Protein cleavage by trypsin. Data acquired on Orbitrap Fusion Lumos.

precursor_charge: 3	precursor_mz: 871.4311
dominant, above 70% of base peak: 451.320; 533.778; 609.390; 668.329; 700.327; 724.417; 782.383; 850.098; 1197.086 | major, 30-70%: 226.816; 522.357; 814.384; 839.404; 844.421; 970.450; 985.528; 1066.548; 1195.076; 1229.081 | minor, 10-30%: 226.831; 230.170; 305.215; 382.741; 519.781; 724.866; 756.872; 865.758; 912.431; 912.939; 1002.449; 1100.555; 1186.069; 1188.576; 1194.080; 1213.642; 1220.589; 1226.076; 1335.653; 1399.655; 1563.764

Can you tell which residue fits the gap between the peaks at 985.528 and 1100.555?
A gap of 115.027 fits aspartate (D), residue mass 115.027.

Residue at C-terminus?
K, that is, lysine.

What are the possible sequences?
- (+304.21)-YRPETDM(+15.99)ADLDNFDSAK(+304.21) - 0.99

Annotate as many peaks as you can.
y1 (451.32), y2 (522.36), y3 (609.39), y4 (724.42), y6 (985.53), y7 (1100.56), y8 (1213.64), b6 (1066.55), b6(2+) (533.78), b9 (1399.66), b9(2+) (700.33), b10(2+) (756.87), b11(2+) (814.38), b14(2+) (1002.45), b9-CH4SO (1335.65), b11-CH4SO (1563.76), precursor-CH4SO(3+) (850.10), precursor-NH3(3+) (865.76), whole tag (305.22)

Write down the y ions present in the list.
y1, y2, y3, y4, y6, y7 and y8.

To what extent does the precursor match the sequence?
The calculated m/z comes out at 871.4313, for an error of -0.3 ppm.

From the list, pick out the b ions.
b6, b9, b10, b11 and b14.